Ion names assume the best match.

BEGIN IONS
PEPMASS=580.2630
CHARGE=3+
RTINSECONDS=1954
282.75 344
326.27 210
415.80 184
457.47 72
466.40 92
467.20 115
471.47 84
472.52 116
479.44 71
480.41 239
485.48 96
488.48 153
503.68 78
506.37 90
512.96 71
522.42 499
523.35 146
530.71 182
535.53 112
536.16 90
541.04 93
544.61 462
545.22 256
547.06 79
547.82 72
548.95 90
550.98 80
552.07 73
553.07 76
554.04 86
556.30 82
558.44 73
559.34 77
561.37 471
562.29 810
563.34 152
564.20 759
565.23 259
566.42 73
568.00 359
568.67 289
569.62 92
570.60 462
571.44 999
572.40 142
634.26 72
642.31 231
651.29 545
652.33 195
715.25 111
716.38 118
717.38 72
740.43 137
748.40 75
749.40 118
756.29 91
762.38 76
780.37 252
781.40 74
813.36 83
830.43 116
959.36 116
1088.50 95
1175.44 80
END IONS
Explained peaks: 467.20 [y3], 564.20 [y4], 282.75 [y4++], 651.29 [y5], 326.27 [y5++], 780.37 [y6], 512.96 [y8++], 749.40 [y12++], 813.36 [y13++], 715.25 [b6], 830.43 [b7], 415.80 [b7++], 959.36 [b8], 480.41 [b8++], 1088.50 [b9], 544.61 [b9++], 1175.44 [b10], 762.38 [y6-H2O], 503.68 [y8-H2O++], 740.43 [y12-H2O++], 559.34 [a5], 565.23 [y4 isotope], 652.33 [y5 isotope], 781.40 [y6 isotope]
Possible sequences:
1. IKETDQDEESPYER [confident, 99%]
Formula: C72H111N19O31 | Theoretical neutral mass: 1737.7693 Da | Error: -1.2 ppm | Matched intensity: 39%

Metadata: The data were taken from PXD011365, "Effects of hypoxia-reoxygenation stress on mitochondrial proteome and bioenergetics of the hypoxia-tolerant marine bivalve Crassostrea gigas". Organism: Magallana gigas. Gill mitochondria isolated; total proteins separated by 1D PAGE and in-gel trypsin digested (LTQ Orbitrap Classic), or phosphoproteins enriched with Pro-Q Diamond, short 1D PAGE cleanup, in-gel digestion, StageTips; C18 nanoLC, data-dependent CID MS/MS on LTQ Orbitrap Velos. Sample conditions: material: gill mitochondria; extract: phosphoprotein-enriched mitochondrial proteins. Enzymatic digestion was performed using trypsin. Ions fragmented via CID. Expect fragment mass errors of up to 0.5 m/z.